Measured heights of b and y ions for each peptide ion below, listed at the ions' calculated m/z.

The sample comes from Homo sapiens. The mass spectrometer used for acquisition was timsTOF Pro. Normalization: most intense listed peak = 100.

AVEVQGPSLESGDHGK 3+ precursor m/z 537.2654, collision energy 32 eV
842.400: 100 y8
600.274: 85 y6
1083.506: 76 y11
584.304: 65 b6
729.316: 58 y7
542.257: 28 y11++

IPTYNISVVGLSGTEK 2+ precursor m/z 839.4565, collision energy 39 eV
1203.658: 100 y12
475.255: 88 b4
702.382: 79 b6
589.298: 77 b5
790.430: 69 y8
789.414: 61 b7
1044.572: 61 b10
691.362: 54 y7
889.499: 50 y9
521.257: 46 y5
1089.615: 45 y11
976.531: 20 y10

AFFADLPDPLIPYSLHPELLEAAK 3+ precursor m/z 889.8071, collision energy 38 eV
1002.046: 100 y18++
734.396: 99 y13++
552.245: 83 b5
437.218: 73 b4
896.006: 72 y16++
1116.102: 69 y20++
366.181: 61 b3
665.329: 58 b6
1225.154: 54 y22++
1151.620: 50 y21++
1225.636: 50 b22++
1467.784: 39 y13
1058.588: 34 y19++
762.382: 29 b7
870.493: 8 y8

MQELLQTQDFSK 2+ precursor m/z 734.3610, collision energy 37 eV
389.149: 100 b3
725.346: 86 y6
234.145: 77 y2
966.489: 73 y8
1079.573: 64 y9
496.240: 59 y4
1208.616: 43 y10
853.405: 42 y7
972.482: 38 b8
260.106: 35 b2
615.317: 32 b5
502.233: 31 b4
743.376: 31 b6
624.299: 29 y5
844.423: 29 b7
1336.674: 22 y11
1087.509: 15 b9
381.213: 13 y3

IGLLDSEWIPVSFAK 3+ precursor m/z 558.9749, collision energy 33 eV
648.372: 100 y6
551.319: 38 y5
761.456: 36 y7
1027.546: 36 b9
914.462: 35 b8
474.271: 31 y8++
728.383: 13 b7

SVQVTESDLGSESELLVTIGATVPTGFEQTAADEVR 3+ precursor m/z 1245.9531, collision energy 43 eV
710.839: 100 y13++
403.230: 86 y3
515.282: 83 b5
1165.548: 78 y10
874.926: 77 y17++
931.468: 77 y18++
1674.807: 63 b16
760.373: 59 y14++
959.468: 57 b9
518.257: 49 y4
1360.685: 41 y26++
1420.670: 22 y13
1016.490: 18 b10
1222.570: 17 y11

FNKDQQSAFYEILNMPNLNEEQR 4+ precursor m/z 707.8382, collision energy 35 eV
338.156: 100 y5++
915.430: 84 b15++
500.246: 82 y8++
381.182: 80 b6++
999.485: 75 y8
565.767: 73 y9++
303.178: 71 y2
675.306: 69 y5
788.390: 64 y6
451.720: 61 y7++
1130.526: 58 y9
761.358: 48 b6
432.220: 48 y3
736.346: 44 b12++
561.263: 43 y4
1244.569: 41 y10
848.390: 39 b7
1229.559: 33 b10
919.427: 31 b8
902.433: 29 y7
679.330: 24 y11++
1066.495: 12 b9
460.217: 6 b8++

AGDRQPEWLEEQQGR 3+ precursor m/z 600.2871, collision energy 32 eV
746.343: 100 y6
232.140: 76 y2
373.675: 57 y6++
940.427: 56 b8
528.253: 48 b5
1045.506: 43 y8
778.384: 42 y12++
835.898: 35 y13++
488.258: 33 y4
617.300: 31 y5
470.717: 29 b8++
400.194: 27 b4
754.348: 25 b7
859.427: 21 y7